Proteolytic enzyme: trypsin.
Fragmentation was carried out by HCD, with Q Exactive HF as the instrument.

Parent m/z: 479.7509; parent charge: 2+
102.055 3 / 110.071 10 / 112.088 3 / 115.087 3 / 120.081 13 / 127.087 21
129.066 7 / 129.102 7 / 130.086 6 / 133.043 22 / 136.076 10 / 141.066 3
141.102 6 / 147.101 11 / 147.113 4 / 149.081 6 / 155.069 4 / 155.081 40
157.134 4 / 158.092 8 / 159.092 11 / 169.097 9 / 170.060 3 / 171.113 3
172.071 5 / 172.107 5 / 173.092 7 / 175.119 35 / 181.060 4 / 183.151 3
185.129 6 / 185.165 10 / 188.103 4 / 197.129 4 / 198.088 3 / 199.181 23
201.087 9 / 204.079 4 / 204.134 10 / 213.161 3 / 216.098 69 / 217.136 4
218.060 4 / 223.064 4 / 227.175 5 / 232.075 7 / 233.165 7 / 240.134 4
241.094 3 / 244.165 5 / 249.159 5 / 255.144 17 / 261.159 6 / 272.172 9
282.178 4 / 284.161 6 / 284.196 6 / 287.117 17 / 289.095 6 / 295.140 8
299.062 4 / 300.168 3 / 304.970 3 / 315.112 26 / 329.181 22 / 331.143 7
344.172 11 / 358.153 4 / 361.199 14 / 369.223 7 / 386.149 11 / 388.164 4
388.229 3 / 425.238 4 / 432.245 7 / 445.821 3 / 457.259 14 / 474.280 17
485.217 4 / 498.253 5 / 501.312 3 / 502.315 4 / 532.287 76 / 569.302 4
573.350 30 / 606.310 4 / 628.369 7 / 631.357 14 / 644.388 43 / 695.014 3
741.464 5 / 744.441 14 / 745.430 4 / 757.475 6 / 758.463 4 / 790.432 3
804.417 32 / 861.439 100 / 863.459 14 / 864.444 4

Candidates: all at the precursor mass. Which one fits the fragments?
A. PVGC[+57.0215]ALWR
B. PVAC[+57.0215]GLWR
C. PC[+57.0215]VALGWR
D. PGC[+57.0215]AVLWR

D = PGC[+57.0215]AVLWR.

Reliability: secure
Marked peaks: y7 861.44, y5 644.39, b2 155.08, y1 175.12, y6 804.42, y4 573.35, b3 315.11, imm(C(cam)) 133.04, a2 127.09, y3 474.28, a3 287.12, y3-NH3 457.26, y2 361.20, y2-NH3 344.17, b4 386.15, imm(W) 159.09, y1-NH3 158.09, int. C[+57.0215]AV 331.14, int. GC[+57.0215]A 289.10, int. AVL 284.20, a4 358.15, b5 485.22, int. GC[+57.0215]AV 388.16, imm(R-NH3) 112.09